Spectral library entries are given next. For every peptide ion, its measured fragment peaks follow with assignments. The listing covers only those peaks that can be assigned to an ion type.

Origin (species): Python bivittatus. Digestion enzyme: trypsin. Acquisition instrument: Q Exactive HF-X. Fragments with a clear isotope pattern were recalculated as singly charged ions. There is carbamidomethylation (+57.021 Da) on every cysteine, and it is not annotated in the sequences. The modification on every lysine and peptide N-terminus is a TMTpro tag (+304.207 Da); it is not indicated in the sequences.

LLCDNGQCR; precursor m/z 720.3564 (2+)
<112.087, 5> <imm(R-17)>
<158.092, 7> <y_1-17>
<175.119, 22> <y_1>
<305.214, 12> <intact tag>
<318.123, 15> <y_2-17>
<335.149, 6> <y_2>
<390.303, 11> <a_1>
<418.298, 29> <b_1>
<447.129, 3> <CDNG internal>
<520.229, 9> <y_4>
<531.383, 17> <b_2>
<617.246, 16> <y_5-17>
<634.272, 100> <y_5>
<691.413, 6> <b_3>
<732.270, 3> <y_6-17>
<749.298, 9> <y_6>
<806.440, 15> <b_4>
<892.304, 2> <y_7-17>
<909.330, 9> <y_7>
<920.482, 4> <b_5>
<977.506, 4> <b_6>
<1005.382, 2> <y_8-17>
<1022.413, 20> <y_8>
<1105.561, 5> <b_7>
<1439.704, 66> <precursor>
ID confidence: secure, 99%